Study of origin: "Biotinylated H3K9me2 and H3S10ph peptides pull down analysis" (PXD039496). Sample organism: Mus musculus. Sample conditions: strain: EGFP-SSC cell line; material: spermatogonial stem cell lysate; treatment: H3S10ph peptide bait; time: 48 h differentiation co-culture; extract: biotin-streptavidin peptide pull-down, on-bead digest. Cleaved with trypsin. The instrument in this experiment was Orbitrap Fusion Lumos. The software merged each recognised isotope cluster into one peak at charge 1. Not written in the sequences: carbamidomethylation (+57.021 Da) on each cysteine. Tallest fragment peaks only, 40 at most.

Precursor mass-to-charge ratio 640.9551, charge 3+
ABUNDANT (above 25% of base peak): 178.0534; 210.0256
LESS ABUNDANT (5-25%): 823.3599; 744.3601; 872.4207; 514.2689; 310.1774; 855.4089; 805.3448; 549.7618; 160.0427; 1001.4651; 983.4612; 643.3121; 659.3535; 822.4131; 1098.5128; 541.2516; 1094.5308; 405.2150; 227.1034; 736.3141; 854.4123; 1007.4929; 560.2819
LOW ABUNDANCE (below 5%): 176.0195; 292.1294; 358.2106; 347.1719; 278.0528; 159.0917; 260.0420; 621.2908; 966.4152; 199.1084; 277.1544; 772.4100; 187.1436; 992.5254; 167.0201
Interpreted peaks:
- 310.1774: y(2)+
- 514.2689: y(4)+
- 643.3121: y(5)+
- 744.3601: y(6)+
- 872.4207: y(7)+
- 1001.4651: y(8)+
- 1098.5128: y(9)+
- 549.7618: y(9)++
- 621.2908: b(5)+
- 736.3141: b(6)+
- 854.4123: y(7)-H2O+
- 983.4612: y(8)-H2O+
- 541.2516: y(9)-NH3++
- 805.3448: b(7)-H2O+
Sequences that fit:
- TKDEFDSPEQTEGFYK | firm, 99%
Mass error: +0.5 ppm
Matched intensity: 30%
Bond coverage: 9 of 15
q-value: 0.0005
From protein: Ribosomal L1 domain-containing protein 1 (Rsl1d1, Q8BVY0)
Measured neutral mass: 1919.843 Da
Stretches of unproven order: T1-F5, G13-F14, Y15-K16